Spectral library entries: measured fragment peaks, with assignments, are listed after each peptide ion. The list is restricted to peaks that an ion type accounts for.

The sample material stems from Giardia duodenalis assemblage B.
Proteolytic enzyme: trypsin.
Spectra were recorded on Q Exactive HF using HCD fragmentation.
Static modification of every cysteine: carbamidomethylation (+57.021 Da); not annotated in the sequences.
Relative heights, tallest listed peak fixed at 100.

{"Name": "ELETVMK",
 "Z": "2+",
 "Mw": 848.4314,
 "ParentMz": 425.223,
 "msms": [[72.082, 25, "imm V"], [74.061, 8, "imm T"], [84.045, 31, "imm E-H2O"], [84.081, 23, "imm K-NH3"], [86.097, 96, "imm L/I"], [102.055, 79, "a1"], [104.053, 14, "imm M"], [129.102, 47, "y1-H2O"], [130.086, 37, "y1-NH3"], [147.113, 97, "y1"], [173.128, 12, "internal TV-CO"], [201.123, 22, "internal TV"], [203.103, 7, "internal ET-CO"], [213.087, 22, "internal ET-H2O"], [215.139, 51, "a2"], [225.123, 34, "b2-H2O"], [231.097, 8, "internal ET"], [243.134, 6, "b2"], [260.142, 11, "y2-H2O"], [278.153, 100, "y2"], [312.154, 18, "internal ETV-H2O"], [330.166, 11, "internal ETV"], [354.166, 10, "b3-H2O"], [377.222, 25, "y3"], [455.212, 14, "b4-H2O"], [478.270, 49, "y4"], [589.300, 29, "y5-H2O"], [607.312, 43, "y5"]]}
Probability: 99%

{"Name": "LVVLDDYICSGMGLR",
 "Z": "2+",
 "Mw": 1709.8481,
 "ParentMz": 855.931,
 "msms": [[136.076, 5, "imm Y"], [171.150, 3, "internal VV-CO"], [175.119, 9, "y1"], [185.165, 65, "a2"], [199.145, 5, "internal VV"], [213.160, 100, "b2"], [229.118, 3, "internal LD"], [279.099, 3, "internal DY"], [288.205, 2, "y2"], [312.228, 36, "b3"], [328.185, 9, "internal VLD"], [344.145, 6, "internal LDD"], [345.224, 8, "y3"], [392.180, 3, "internal DYI"], [394.126, 5, "internal DDY"], [397.317, 3, "a4"], [425.314, 2, "b4"], [427.256, 2, "internal VVLD"], [443.211, 6, "internal VLDD"], [476.266, 2, "y4"], [507.208, 5, "internal LDDY"], [533.286, 7, "y5"], [620.315, 17, "y6"], [637.359, 1, "b6-H2O"], [762.332, 2, "y7-H2O"], [780.349, 49, "y7"], [893.435, 35, "y8"], [1056.493, 29, "y9"], [1171.519, 31, "y10"], [1286.549, 64, "y11"], [1381.625, 2, "y12-H2O"], [1399.634, 47, "y12"], [1498.701, 27, "y13"]]}
Probability: 99%

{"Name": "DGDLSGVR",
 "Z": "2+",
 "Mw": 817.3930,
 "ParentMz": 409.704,
 "msms": [[60.045, 3, "imm S"], [72.082, 14, "imm V"], [86.097, 87, "imm L/I"], [88.040, 27, "a1"], [112.087, 3, "imm R-NH3"], [129.102, 7, "internal GV-CO"], [145.061, 27, "a2"], [157.097, 3, "internal GV"], [158.092, 5, "y1-NH3"], [173.056, 45, "b2"], [173.129, 9, "internal LS-CO"], [175.119, 32, "y1"], [201.123, 15, "internal LS"], [257.160, 5, "y2-NH3"], [266.167, 4, "y5(2+)"], [270.072, 10, "b3-H2O"], [274.186, 4, "y2"], [288.083, 54, "b3"], [331.208, 31, "y3"], [400.230, 7, "y4-H2O"], [401.216, 4, "y4-NH3"], [418.240, 100, "y4"], [531.324, 36, "y5"], [646.352, 17, "y6"]]}
Probability: 99%

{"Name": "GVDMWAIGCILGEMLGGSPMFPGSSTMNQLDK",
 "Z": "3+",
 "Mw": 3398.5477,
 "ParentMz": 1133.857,
 "msms": [[242.113, 3, "internal GSP"], [262.139, 6, "y2"], [272.125, 9, "b3"], [331.142, 4, "internal IGC"], [375.223, 4, "y3"], [376.170, 12, "internal PMF"], [389.165, 3, "internal MWA"], [403.165, 3, "b4"], [433.154, 3, "internal DMW"], [504.193, 6, "internal DMWA"], [561.233, 5, "internal PGSSTM"], [580.276, 3, "y11-H2O(2+)"], [589.280, 25, "y11(2+)"], [617.334, 8, "y5"], [632.281, 6, "a6"], [660.281, 13, "b6"], [662.814, 14, "y12(2+)"], [728.341, 3, "y13(2+)"], [748.362, 4, "y6"], [755.351, 3, "b7-H2O"], [773.361, 12, "b7"], [776.857, 11, "y14(2+)"], [830.380, 3, "b8"], [849.411, 6, "y7"], [936.449, 7, "y8"], [990.414, 4, "b9"], [1023.476, 6, "y9"], [1080.495, 11, "y10"], [1103.494, 4, "b10"], [1159.536, 6, "y11-H2O"], [1160.524, 7, "y11-NH3"], [1177.551, 100, "y11"], [1216.562, 4, "b11"], [1324.623, 16, "y12"], [1402.638, 4, "b13"], [1534.684, 4, "y14-H2O"], [1552.709, 30, "y14"], [1753.791, 8, "y17"]]}
Probability: 99%

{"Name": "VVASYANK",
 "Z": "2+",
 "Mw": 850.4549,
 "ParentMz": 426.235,
 "msms": [[60.045, 8, "imm S"], [72.082, 100, "imm V"], [84.081, 12, "imm K-NH3"], [129.102, 21, "y1-H2O"], [130.086, 5, "y1-NH3"], [136.076, 25, "imm Y"], [147.113, 9, "y1"], [171.149, 94, "a2"], [199.144, 26, "b2"], [244.129, 3, "y2-NH3"], [261.156, 14, "y2"], [304.129, 6, "internal ASY-H2O"], [322.140, 5, "internal ASY"], [332.194, 10, "y3"], [393.174, 4, "internal ASYA"], [495.258, 5, "y4"], [582.286, 7, "y5"], [653.323, 30, "y6"], [752.393, 4, "y7"]]}
Probability: 99%

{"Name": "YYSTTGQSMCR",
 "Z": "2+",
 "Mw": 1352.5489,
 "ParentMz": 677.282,
 "msms": [[101.071, 4, "imm Q"], [133.043, 3, "imm C(cam)"], [136.076, 100, "imm Y"], [171.076, 3, "internal ST-H2O"], [175.119, 9, "y1"], [189.087, 2, "internal ST"], [191.085, 12, "internal SM-CO"], [216.099, 5, "internal QS"], [219.080, 8, "internal SM"], [233.093, 3, "internal YS-H2O"], [251.102, 4, "internal YS"], [299.139, 75, "a2"], [318.123, 3, "y2-NH3"], [327.134, 18, "b2"], [335.149, 4, "y2"], [341.146, 5, "y5(2+)"], [396.155, 2, "b3-H2O"], [414.165, 4, "b3"], [466.191, 4, "y3"], [553.222, 12, "y4"], [681.287, 4, "y5"], [738.303, 25, "y6"], [839.349, 21, "y7"], [940.399, 17, "y8"], [1027.429, 59, "y9"], [1190.490, 4, "y10"]]}
Probability: 99%